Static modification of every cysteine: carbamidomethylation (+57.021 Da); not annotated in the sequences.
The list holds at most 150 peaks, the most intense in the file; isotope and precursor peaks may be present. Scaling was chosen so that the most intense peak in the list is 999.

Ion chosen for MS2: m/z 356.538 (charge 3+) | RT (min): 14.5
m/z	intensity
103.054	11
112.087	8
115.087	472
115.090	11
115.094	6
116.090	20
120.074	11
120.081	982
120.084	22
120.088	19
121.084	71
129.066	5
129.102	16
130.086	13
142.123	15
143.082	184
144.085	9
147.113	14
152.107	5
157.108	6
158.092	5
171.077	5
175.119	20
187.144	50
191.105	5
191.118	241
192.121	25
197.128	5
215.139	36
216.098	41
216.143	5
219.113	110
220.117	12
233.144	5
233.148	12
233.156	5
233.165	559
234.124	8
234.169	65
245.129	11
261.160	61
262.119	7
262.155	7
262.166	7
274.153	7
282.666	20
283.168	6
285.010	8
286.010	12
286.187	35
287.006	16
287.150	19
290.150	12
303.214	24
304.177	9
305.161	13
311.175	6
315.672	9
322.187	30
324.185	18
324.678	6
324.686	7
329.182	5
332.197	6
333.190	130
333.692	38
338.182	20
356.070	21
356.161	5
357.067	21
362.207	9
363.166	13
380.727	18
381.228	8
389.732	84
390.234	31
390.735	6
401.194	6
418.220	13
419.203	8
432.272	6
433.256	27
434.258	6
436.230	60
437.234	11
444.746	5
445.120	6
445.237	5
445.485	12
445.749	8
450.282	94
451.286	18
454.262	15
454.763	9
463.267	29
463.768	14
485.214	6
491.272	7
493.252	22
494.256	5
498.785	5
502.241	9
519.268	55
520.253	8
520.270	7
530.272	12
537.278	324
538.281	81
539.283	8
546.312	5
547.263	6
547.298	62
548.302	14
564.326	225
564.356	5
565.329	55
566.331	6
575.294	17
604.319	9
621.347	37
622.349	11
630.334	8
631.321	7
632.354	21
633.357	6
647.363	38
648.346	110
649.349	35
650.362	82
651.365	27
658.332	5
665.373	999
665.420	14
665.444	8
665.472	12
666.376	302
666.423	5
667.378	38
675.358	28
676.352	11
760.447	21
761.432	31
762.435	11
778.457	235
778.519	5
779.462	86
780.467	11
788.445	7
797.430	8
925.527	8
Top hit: AAFITNFRK (99%)
Formula: C50H78N14O12
Share of listed intensity explained: 78%
Bond coverage: 8 of 8
Protein match: Ribosome-inactivating protein momorcochin-S (P20655)
Residues: 15-23
Measured neutral mass: 1066.592 Da
Peptide ends: one end was not made by the enzyme
Order taken from the database: none
Explained peaks:
665.373	y5
120.081	immonium F
233.165	internal FI-CO
115.087	a2
191.118	internal AF-CO
778.457	y6
564.326	y4
143.082	b2
333.190	y5 2+
219.113	internal AF
648.346	y5-NH3
450.282	y3
779.462	y6 isotope
389.732	y6 2+
121.084	immonium F isotope
234.169	internal FI-CO isotope
547.298	y4-NH3
261.160	internal FI
519.268	internal TNFR
565.329	y4 isotope
187.144	internal IT-CO
216.098	internal TN
333.692	y5 2+ isotope
647.363	y5-H2O
215.139	internal IT
286.187	y2-NH3
649.349	y5-NH3 isotope
761.432	y6-NH3
390.234	y6 2+ isotope
463.267	y7 2+
433.256	y3-NH3
192.121	internal AF-CO isotope
303.214	y2
760.447	y6-H2O
282.666	y4 2+
116.090	a2 isotope
451.286	y3 isotope
380.727	y6-H2O 2+
324.185	y5-H2O 2+
129.102	y1-H2O
454.262	y7-H2O 2+
147.113	y1
463.768	y7 2+ isotope
548.302	y4-NH3 isotope
418.220	internal NFR
130.086	y1-NH3
363.166	internal TNF
290.150	b3
220.117	internal AF isotope
762.435	y6-NH3 isotope
780.467	y6 2nd isotope
362.207	internal FIT
304.177	internal FR
454.763	y7-H2O 2+ isotope
144.085	b2 isotope
925.527	y7
234.124	internal NF-CO
381.228	y6-H2O 2+ isotope
112.087	immonium R-NH3
262.119	internal NF
274.153	y4-NH3 2+
520.270	internal TNFR isotope
324.686	y5-H2O 2+ isotope
262.155	a3
432.272	y3-H2O
283.168	y4 2+ isotope
390.735	y6 2+ 2nd isotope
566.331	y4 2nd isotope
434.258	y3-NH3 isotope
332.197	internal AFI
324.678	y5-NH3 2+
329.182	internal ITN
546.312	y4-H2O
197.128	internal IT-H2O
498.785	y8 2+
216.143	internal IT isotope

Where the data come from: The sample analysed here came from Momordica cochinchinensis. The digesting enzyme was trypsin. Acquisition: HCD on LTQ Orbitrap Elite.